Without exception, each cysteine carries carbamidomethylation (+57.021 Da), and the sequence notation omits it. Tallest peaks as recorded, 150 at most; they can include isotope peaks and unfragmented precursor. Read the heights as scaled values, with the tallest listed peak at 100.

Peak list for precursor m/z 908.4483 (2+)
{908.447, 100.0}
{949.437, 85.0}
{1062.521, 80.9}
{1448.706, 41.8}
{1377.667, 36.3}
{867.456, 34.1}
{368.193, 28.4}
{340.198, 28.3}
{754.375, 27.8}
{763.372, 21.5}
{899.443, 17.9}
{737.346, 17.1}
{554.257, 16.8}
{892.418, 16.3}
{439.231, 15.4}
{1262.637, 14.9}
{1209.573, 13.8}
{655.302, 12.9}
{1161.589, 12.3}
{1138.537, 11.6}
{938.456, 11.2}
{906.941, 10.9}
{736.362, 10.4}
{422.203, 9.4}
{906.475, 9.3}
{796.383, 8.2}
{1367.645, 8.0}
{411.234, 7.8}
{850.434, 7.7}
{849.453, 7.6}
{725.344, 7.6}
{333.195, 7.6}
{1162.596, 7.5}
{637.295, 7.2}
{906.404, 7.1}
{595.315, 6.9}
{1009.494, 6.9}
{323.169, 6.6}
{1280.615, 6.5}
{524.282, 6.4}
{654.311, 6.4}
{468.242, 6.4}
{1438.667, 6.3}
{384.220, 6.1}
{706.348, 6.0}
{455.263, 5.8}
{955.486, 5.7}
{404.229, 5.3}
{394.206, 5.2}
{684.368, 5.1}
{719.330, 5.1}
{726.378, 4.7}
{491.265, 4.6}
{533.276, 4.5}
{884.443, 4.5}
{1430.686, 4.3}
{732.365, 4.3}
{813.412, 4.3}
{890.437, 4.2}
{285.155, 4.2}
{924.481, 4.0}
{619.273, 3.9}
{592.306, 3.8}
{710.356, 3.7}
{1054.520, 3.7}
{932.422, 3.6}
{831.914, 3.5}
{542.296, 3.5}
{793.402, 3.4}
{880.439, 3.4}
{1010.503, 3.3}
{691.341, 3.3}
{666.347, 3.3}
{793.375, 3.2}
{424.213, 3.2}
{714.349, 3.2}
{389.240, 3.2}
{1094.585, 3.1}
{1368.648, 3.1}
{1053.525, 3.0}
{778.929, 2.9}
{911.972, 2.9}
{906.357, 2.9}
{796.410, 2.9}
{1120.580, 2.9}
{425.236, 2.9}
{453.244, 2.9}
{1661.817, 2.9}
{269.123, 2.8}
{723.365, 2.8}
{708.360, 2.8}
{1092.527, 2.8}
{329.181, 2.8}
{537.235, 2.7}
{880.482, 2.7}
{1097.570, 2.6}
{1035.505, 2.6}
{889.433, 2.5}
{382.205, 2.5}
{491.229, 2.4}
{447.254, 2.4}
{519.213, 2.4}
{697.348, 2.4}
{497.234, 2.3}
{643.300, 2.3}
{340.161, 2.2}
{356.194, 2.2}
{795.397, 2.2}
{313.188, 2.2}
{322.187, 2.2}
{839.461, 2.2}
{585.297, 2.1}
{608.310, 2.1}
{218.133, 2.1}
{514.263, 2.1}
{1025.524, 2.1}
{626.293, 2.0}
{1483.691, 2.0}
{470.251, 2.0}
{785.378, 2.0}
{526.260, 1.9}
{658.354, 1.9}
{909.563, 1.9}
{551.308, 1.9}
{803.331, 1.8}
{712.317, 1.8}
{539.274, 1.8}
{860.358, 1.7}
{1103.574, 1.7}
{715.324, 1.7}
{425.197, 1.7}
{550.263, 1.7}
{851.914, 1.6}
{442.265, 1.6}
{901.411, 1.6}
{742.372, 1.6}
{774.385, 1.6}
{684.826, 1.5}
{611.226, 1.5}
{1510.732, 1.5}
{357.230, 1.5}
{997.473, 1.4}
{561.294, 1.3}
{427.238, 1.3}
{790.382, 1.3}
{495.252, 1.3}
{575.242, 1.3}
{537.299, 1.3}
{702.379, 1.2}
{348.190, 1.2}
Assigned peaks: 269.123 b3; 285.155 int(NVA); 333.195 y2; 340.198 a4; 368.193 b4; 382.205 int(PNVA); 404.229 y3; 411.234 a5; 422.203 b5-NH3; 439.231 b5; 491.265 y4; 497.234 int(PNVAD); 526.260 a6; 537.235 b6-NH3; 554.257 b6; 592.306 y5; 637.295 b7-H2O; 655.302 b7; 706.348 y6; 726.378 a8; 736.362 b8-H2O; 737.346 b8-NH3; 754.375 b8; 763.372 y7; 774.385 y15 2+; 839.461 a9; 849.453 b9-H2O; 850.434 b9-NH3; 867.456 b9; 892.418 y8; 899.443 p-H2O 2+; 906.475 b10-H2O; 908.447 p 2+; 924.481 b10; 932.422 y9-NH3; 949.437 y9; 1025.524 a11; 1035.505 b11-H2O; 1053.525 b11; 1054.520 b11 iso1; 1062.521 y10; 1092.527 b12-H2O; 1161.589 y11; 1162.596 y11 iso1; 1262.637 y12; 1377.667 y13; 1430.686 y14-H2O; 1448.706 y14; 1483.691 b16; 1661.817 y16
Putative IDs:
1. GPNVADTVIGEGNTSAWK 0.99
Elemental formula: C78H122N22O28
Monoisotopic mass: 1814.8799 Da
Precursor error: +1.2 ppm
Explained intensity: 68%
Bond coverage: 15 of 17
Observed mass: 1814.882 Da

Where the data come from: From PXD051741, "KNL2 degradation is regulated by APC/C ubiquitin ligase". Source species: Arabidopsis thaliana. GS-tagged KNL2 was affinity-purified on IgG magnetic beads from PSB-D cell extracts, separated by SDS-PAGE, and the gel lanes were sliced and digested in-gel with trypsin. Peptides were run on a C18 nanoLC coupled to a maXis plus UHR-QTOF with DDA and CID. The sample: extract: IgG bead affinity purification, in-gel tryptic digest. Protease for the digest: trypsin. What were the spectra measured on? maXis.